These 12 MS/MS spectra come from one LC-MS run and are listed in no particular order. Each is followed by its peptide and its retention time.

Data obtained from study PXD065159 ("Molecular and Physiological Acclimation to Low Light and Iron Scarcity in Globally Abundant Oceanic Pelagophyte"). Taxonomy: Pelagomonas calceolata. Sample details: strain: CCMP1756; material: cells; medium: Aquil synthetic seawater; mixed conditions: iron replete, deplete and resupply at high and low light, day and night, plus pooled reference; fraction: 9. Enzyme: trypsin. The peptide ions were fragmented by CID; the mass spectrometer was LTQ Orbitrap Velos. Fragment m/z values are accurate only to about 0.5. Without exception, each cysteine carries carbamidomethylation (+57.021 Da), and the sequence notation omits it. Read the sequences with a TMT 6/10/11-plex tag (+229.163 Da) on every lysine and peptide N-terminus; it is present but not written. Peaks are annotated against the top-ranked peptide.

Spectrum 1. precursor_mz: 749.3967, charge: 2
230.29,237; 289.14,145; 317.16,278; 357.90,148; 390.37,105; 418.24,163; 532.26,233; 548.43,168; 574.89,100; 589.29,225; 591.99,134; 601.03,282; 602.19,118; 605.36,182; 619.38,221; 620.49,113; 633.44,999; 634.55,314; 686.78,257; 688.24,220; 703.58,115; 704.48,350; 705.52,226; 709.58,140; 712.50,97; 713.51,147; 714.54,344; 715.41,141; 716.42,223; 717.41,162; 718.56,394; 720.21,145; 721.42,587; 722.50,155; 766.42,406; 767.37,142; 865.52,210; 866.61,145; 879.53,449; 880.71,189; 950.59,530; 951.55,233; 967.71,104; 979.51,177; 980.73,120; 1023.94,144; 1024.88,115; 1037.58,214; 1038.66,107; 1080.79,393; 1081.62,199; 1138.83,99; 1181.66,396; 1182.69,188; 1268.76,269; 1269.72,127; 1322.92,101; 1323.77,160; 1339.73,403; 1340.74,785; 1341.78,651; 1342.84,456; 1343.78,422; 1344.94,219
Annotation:
b5 633.44
b8 950.59
b7 879.53
y8 766.42
y13 1181.66
y12 1080.79
a6 704.48
b6-H2O 714.54
b5 M+1 634.55
b1 317.16
b4 532.26
b8 M+1 951.55
y7 619.38
b9 1037.58
y9 865.52
y12 M+1 1081.62
b7 M+1 880.71
y13 M+1 1182.69
a5 605.36
y6 548.43
b2 418.24
b13 1323.77
y9 M+1 866.61
y8 M+1 767.37
b6-H2O M+1 715.41
y7 M+1 620.49
b9 M+1 1038.66
a2 390.37
Proposed peptides:
1. STGGTVFASTGAGR | 0.99
RT (min): 37.7

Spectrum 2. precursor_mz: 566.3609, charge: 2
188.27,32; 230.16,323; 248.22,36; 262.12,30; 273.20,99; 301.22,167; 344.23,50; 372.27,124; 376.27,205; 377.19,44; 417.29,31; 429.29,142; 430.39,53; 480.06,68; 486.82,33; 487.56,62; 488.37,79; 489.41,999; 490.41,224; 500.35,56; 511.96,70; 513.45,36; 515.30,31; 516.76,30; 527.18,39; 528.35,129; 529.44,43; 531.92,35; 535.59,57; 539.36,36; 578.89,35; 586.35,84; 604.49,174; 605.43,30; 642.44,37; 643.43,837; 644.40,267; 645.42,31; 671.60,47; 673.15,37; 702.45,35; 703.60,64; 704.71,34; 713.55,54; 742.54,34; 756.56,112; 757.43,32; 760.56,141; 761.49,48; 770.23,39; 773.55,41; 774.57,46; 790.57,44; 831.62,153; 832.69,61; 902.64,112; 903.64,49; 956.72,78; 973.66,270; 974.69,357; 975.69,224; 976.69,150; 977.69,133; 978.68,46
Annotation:
y2 489.41
b5 643.43
b5 M+1 644.40
y2 M+1 490.41
y1 376.27
y3 604.49
b1 301.22
y6 831.62
b3 429.29
y5 760.56
b4 528.35
b2 372.27
b6 756.56
a1 273.20
y3-H2O 586.35
y4 703.60
y6 M+1 832.69
a4 500.35
b3 M+1 430.39
a2 344.23
y5 M+1 761.49
y1 M+1 377.19
b4 M+1 529.44
y4 M+1 704.71
y5-H2O 742.54
b6 M+1 757.43
y3 M+1 605.43
Proposed peptides:
1. AAGVDLK | 0.99
RT (min): 40.1

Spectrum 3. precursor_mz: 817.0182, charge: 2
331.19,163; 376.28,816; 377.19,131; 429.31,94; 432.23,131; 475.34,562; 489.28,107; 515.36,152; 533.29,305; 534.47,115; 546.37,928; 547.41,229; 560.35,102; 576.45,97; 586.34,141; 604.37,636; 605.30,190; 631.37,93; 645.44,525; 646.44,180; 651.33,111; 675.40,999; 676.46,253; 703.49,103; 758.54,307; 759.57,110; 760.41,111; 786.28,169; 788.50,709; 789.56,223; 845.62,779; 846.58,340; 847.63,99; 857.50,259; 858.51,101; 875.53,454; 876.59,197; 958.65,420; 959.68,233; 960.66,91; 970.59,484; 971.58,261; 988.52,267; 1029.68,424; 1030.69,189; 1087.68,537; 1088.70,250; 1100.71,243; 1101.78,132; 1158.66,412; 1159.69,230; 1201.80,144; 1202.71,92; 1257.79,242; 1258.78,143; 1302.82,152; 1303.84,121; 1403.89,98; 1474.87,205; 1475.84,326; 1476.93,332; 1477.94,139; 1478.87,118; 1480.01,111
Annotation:
b5 675.40
y3 546.37
y1 376.28
y6 845.62
b6 788.50
b4 604.37
y2 475.34
b9 1087.68
y4 645.44
b8-H2O 970.59
b7 875.53
y8 1029.68
y7 958.65
b10 1158.66
y6 M+1 846.58
y5 758.54
b3 533.29
b8 988.52
b8-H2O M+1 971.58
b7-H2O 857.50
b5 M+1 676.46
b9 M+1 1088.70
y9 1100.71
b11 1257.79
y7 M+1 959.68
b10 M+1 1159.69
y3 M+1 547.41
b6 M+1 789.56
b7 M+1 876.59
b4 M+1 605.30
y8 M+1 1030.69
y4 M+1 646.44
b1 331.19
b3-H2O or y8++ 515.36
y11 1302.82
y10 1201.80
b11 M+1 1258.78
b4-H2O 586.34
y9 M+1 1101.78
y1 M+1 377.19
b2 432.23
y11 M+1 1303.84
b3 M+1 534.47
y5 M+1 759.57
b7-H2O M+1 858.51
a4 576.45
y10 M+1 1202.71
Proposed peptides:
1. TTTAALSLVAVK | 0.99
RT (min): 55.9

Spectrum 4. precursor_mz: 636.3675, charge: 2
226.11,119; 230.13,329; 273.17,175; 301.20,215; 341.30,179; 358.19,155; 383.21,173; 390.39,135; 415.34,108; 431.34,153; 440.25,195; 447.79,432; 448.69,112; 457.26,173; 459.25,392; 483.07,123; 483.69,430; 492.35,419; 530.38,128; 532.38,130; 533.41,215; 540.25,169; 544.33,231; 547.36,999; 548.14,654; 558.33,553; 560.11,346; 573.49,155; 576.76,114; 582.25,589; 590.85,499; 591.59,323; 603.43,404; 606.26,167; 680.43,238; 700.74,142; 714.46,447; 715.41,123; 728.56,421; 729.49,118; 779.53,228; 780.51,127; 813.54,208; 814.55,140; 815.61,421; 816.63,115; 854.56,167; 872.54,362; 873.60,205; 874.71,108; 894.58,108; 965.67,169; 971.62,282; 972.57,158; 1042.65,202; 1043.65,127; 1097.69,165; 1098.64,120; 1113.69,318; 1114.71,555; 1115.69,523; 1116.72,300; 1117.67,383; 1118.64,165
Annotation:
b4 558.33
y7 714.46
b7 815.61
b6 728.56
b3 459.25
b8 872.54
y10 971.62
y5 544.33
b1 301.20
y8 813.54
b8 M+1 873.60
y4-NH3 440.25
y3-NH3 383.21
y4 457.26
b8-H2O 854.56
b10 1097.69
y10 M+1 972.57
b2 358.19
a3 431.34
y8 M+1 814.55
a4 530.38
y7 M+1 715.41
b10 M+1 1098.64
b6 M+1 729.49
b7 M+1 816.63
Proposed peptides:
1. AGTVGLSGPQR | 0.99
RT (min): 34.4

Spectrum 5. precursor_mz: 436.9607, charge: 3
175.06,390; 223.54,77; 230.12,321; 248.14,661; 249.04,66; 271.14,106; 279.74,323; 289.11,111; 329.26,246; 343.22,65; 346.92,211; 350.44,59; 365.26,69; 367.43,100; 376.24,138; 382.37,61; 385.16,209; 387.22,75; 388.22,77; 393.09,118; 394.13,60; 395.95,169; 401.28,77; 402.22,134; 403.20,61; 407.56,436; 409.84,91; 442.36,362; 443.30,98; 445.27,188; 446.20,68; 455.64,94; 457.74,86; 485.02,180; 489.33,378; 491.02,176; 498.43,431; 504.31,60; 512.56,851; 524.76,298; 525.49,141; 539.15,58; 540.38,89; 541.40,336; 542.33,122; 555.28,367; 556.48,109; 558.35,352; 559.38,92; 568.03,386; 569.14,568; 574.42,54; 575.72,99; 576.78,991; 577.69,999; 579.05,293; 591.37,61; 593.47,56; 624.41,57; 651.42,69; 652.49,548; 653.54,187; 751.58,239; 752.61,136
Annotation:
b4 652.49
y1 175.06
b9++ 568.03
b2 442.36
y5 558.35
y5++ 279.74
b1 or y6++ 329.26
b5 751.58
y4 445.27
b4 M+1 653.54
y9++ 491.02
b5++ 376.24
b5 M+1 752.61
b5-H2O++ 367.43
b2 M+1 443.30
y5 M+1 559.38
y3 388.22
y4 M+1 446.20
Proposed peptides:
1. VLPLVLGGRR | 0.99
RT (min): 52.3

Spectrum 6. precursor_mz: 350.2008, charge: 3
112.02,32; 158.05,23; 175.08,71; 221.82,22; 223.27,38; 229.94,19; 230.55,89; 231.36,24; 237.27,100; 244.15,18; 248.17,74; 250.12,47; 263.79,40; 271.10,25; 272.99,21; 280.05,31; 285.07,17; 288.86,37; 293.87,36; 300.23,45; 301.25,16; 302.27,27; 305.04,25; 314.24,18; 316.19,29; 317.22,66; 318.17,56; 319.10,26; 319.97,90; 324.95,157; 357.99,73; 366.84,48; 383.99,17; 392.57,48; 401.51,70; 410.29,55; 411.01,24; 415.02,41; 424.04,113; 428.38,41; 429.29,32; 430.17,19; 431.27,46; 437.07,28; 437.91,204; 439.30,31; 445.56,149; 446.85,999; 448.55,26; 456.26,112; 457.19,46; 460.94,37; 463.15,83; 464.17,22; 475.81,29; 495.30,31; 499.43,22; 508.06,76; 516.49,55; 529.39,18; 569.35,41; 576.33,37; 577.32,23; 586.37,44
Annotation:
b6++ 437.91
y4-NH3 456.26
y4++ 237.27
y1 175.08
y4-NH3 M+1 457.19
b3 576.33
Proposed peptides:
1. SQMRAAR | 0.98
RT (min): 13.3

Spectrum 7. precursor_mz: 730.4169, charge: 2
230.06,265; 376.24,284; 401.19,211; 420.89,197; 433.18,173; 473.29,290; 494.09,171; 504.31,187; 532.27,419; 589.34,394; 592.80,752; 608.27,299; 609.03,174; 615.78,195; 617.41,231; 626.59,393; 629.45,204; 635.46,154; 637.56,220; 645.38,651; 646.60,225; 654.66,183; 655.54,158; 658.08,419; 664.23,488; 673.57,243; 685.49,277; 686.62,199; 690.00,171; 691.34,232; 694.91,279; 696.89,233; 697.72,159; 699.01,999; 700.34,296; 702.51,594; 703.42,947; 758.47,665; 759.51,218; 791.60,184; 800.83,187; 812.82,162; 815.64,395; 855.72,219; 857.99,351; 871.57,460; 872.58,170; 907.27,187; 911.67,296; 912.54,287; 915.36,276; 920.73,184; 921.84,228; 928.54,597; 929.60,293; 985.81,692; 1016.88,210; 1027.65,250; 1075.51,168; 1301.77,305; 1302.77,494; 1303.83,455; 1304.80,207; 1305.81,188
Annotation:
b5 758.47
b4 645.38
y10 928.54
y8 702.51
b6 871.57
y6 or b3 532.27
y9 815.64
y7 589.34
y10 M+1 929.60
y4 376.24
b8 1027.65
a4 617.41
b5 M+1 759.51
b2 401.19
a3 504.31
y5 433.18
b6 M+1 872.58
Proposed peptides:
1. GNMLLLGVGGSGR | 0.99
RT (min): 56.0

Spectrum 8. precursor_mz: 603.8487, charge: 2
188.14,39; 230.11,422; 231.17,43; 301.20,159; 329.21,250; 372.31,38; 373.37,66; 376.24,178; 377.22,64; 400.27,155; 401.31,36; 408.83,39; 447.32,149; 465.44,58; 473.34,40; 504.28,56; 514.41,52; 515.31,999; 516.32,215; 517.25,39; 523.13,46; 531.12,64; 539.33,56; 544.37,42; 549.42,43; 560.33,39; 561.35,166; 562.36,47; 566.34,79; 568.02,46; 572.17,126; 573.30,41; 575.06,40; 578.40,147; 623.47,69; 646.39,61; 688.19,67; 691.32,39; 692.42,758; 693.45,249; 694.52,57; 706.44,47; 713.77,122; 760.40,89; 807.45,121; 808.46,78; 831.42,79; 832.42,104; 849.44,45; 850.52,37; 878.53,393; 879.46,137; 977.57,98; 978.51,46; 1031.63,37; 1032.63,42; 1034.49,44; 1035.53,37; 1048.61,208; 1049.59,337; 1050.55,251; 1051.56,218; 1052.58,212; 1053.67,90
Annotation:
b3 515.31
y4 692.42
y6 878.53
b1 329.21
y4 M+1 693.45
b3 M+1 516.32
y1 376.24
y3 561.35
a1 301.20
b2 400.27
y2 447.32
y6 M+1 879.46
y5 807.45
b5 760.40
b6 831.42
y5 M+1 808.46
y1 M+1 377.22
b4 646.39
y3 M+1 562.36
y3-NH3 544.37
a2 372.31
b2 M+1 401.31
Proposed peptides:
1. VADMNAK | 0.99
RT (min): 37.1

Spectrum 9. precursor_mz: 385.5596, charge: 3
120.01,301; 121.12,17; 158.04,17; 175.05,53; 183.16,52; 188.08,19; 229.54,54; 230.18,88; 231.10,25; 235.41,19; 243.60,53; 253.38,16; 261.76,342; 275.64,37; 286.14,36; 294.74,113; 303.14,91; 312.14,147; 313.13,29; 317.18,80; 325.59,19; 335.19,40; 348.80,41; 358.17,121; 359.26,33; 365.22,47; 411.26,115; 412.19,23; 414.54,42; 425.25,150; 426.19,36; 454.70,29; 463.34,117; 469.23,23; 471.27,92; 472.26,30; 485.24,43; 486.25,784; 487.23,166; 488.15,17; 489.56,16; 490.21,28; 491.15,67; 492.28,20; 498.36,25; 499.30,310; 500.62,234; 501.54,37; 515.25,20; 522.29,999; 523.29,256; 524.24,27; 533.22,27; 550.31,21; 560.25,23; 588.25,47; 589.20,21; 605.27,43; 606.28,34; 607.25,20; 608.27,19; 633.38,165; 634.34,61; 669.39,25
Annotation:
y4 522.29
b2 486.25
y4++ 261.76
Imm-F 120.01
y4 M+1 523.29
b2 M+1 487.23
b3 633.38
y3 425.25
y2 312.14
b1 358.17
b3 M+1 634.34
y1 175.05
y5++ 335.19
y3 M+1 426.19
b1 M+1 359.26
y5 669.39
b2-NH3 469.23
Proposed peptides:
1. QQFPIHR | 0.99
RT (min): 32.7

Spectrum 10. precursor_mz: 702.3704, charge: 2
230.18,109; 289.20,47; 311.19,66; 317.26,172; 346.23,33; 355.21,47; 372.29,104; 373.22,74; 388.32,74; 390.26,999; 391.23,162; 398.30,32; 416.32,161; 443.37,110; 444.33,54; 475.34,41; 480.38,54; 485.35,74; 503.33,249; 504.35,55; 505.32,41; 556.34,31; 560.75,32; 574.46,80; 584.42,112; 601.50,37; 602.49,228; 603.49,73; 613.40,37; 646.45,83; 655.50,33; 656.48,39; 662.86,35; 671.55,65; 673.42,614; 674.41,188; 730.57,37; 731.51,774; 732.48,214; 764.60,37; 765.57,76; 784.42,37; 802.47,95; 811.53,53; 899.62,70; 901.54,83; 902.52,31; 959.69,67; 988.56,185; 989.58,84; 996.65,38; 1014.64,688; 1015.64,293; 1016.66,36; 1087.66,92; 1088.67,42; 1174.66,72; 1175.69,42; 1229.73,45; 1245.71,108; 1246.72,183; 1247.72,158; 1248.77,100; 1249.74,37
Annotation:
y4 390.26
b5 731.51
b8 1014.64
y7 673.42
b8 M+1 1015.64
b3 503.33
b4 602.49
b5 M+1 732.48
y7 M+1 674.41
y10 988.56
b1 317.26
y4 M+1 391.23
b2 416.32
b4-H2O 584.42
y4-H2O 372.29
y8 802.47
y11 1087.66
y10 M+1 989.58
y9 901.54
a4 574.46
a2 388.32
b3-H2O 485.35
b4 M+1 603.49
b7 899.62
b3 M+1 504.35
b6-NH3 811.53
b11 1229.73
y11 M+1 1088.67
a3 475.34
y5 505.32
y7-NH3 656.48
b8-H2O 996.65
y8-H2O 784.42
y7-H2O 655.50
b2-H2O 398.30
y9 M+1 902.52
Proposed peptides:
1. SVSVEPADGTGR | 0.99
RT (min): 33.2

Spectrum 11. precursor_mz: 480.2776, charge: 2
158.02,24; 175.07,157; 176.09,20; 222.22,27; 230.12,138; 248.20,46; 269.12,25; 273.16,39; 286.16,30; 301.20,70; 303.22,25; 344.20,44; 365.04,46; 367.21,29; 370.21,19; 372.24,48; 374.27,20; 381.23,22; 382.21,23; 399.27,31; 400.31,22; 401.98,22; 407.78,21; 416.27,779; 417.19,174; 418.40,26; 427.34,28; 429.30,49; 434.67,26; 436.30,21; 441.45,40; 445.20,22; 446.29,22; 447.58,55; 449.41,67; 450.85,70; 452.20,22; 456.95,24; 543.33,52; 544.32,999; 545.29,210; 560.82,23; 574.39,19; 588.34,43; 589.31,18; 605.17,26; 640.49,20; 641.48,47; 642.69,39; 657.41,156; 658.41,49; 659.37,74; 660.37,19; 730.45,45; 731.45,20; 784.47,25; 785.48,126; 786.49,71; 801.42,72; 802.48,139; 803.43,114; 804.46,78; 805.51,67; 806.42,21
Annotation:
b4 544.32
y3 416.27
b4 M+1 545.29
y3 M+1 417.19
y1 175.07
b5 657.41
b6 785.48
y6 659.37
b6 M+1 786.49
b1 301.20
b3 429.30
b5 M+1 658.41
b2 372.24
a2 344.20
y5 588.34
a1 273.16
y3-NH3 399.27
y2 303.22
y6 M+1 660.37
y5 M+1 589.31
Proposed peptides:
1. AAGDIQR | 0.99
RT (min): 22.3

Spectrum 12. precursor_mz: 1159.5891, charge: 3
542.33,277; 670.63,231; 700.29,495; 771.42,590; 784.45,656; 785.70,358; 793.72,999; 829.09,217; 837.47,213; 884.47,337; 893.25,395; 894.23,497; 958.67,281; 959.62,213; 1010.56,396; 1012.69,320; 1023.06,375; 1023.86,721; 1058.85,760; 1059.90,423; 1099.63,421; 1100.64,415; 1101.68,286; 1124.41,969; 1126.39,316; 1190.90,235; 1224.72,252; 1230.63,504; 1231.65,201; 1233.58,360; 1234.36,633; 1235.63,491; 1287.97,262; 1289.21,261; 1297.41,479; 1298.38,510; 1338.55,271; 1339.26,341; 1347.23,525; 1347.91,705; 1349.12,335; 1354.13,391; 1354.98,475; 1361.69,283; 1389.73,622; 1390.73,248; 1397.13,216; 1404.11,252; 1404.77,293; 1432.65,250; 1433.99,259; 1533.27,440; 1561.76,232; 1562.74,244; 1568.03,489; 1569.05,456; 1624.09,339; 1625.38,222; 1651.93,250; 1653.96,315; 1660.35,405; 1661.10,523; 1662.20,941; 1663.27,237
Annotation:
b16++ 1124.41
b15++ 1058.85
b5 784.45
y21++ 1234.36
y8 771.42
y23++ 1347.23
y12 1230.63
y7 700.29
y27++ 1568.03
b19++ 1297.41
y11 1099.63
b7 1010.56
b12++ 893.25
b20++ 1354.13
b14++ 1023.06
y9 884.47
y10 1012.69
y13 1361.69
b13++ 958.67
b3 542.33
y24++ 1404.11
y14 1432.65
b27++ 1651.93
y15 M+1 1562.74
y15 1561.76
b11++ 829.09
y12 M+1 1231.65
Proposed peptides:
1. LAQQNPEAFKAQMEAMMSQLAGGPEQGR | 0.99
RT (min): 72.4